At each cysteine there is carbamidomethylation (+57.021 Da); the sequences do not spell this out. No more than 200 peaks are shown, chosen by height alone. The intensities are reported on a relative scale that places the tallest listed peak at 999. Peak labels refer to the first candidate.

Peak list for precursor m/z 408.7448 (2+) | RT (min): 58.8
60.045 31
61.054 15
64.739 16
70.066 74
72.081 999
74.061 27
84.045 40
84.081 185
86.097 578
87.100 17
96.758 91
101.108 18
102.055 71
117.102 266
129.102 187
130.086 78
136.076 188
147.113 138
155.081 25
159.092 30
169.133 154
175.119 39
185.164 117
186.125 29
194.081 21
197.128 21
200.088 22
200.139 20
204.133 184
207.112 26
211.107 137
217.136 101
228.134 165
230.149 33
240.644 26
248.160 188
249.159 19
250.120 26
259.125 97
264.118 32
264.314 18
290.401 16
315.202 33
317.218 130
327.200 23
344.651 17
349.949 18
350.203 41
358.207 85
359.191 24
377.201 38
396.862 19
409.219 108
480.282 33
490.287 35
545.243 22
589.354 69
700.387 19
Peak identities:
imm. V	72.08
imm. T	74.06
imm. E-H2O	84.05
imm. K-NH3	84.08
imm. L/I	86.10
imm. L/I isotope	87.10
imm. K	101.11
imm. E	102.06
y1-H2O	129.10
y1-NH3	130.09
y1	147.11
a2	200.14
b2-NH3	211.11
b2	228.13
y2-H2O	230.15
y2	248.16
b3	327.20
y6-H2O++	350.20
y3-H2O	359.19
y3	377.20
y4	490.29
y5	589.35
y6-NH3	700.39
Best match: VQVIETK, 0.98
PTMs: none
Elemental formula: C36H65N9O12
Calculated monoisotopic mass: 815.4753 Da
Intensity explained: 59%
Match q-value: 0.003
Stretches of unproven order: V1-Q2

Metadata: The sample is from Trichoplax sp. H2. The sample: material: whole animals. The proteins underwent trypsin digestion. Spectra were acquired by HCD fragmentation; the instrument was Q Exactive.